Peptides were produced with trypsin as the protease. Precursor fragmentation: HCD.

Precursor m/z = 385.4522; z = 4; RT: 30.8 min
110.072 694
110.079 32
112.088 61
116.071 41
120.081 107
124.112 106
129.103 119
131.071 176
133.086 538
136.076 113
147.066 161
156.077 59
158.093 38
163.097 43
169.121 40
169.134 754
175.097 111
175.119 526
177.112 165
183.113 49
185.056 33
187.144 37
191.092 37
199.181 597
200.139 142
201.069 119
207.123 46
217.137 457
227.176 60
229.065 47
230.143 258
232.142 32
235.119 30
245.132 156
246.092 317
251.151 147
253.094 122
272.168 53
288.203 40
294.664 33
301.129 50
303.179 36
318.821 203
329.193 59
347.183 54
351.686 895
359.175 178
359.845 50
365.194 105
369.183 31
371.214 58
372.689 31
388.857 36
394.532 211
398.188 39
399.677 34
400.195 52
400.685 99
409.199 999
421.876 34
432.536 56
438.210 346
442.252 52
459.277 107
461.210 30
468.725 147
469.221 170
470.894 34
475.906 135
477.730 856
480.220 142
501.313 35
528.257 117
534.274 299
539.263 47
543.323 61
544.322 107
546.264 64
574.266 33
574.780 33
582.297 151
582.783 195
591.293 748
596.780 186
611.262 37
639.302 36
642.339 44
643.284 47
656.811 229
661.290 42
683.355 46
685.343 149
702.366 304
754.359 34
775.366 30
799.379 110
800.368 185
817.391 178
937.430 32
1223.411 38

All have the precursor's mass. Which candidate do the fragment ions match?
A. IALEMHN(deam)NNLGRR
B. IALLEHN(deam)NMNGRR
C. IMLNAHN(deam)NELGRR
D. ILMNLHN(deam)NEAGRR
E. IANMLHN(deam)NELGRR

D
b and y ions matched to peaks: 2 for A, 2 for B, 7 for C, 17 for D and 3 for E.

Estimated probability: 99%
Marked peaks:
| m/z | ion |
|---|---|
| 175.119 | y1 |
| 459.277 | y4 |
| 230.143 | y4^2 |
| 294.664 | y5^2 |
| 702.366 | y6 |
| 351.686 | y6^2 |
| 817.391 | y7 |
| 409.199 | y7^2 |
| 477.730 | y8^2 |
| 318.821 | y8^3 |
| 534.274 | y9^2 |
| 591.293 | y10^2 |
| 394.532 | y10^3 |
| 656.811 | y11^2 |
| 438.210 | y11^3 |
| 475.906 | y12^3 |
| 227.176 | b2 |
| 158.093 | y1-NH3 |
| 371.214 | y3-NH3 |
| 442.252 | y4-NH3 |
| 685.343 | y6-NH3 |
| 799.379 | y7-H2O |
| 800.368 | y7-NH3 |
| 400.195 | y7-H2O^2 |
| 400.685 | y7-NH3^2 |
| 937.430 | y8-NH3 |
| 468.725 | y8-H2O^2 |
| 469.221 | y8-NH3^2 |
| 582.783 | y10-NH3^2 |
| 199.181 | a2 |
| 217.137 | internal LM-CO |
| 245.132 | internal LM |
| 246.092 | internal MN |
| 251.151 | internal LH |
| 253.094 | internal HN(deam) |
| 359.175 | internal LMN |
| 365.194 | internal NLH |
| 480.220 | internal NLHN(deam) |
| 110.072 | immonium H |
| 112.088 | immonium R-NH3 |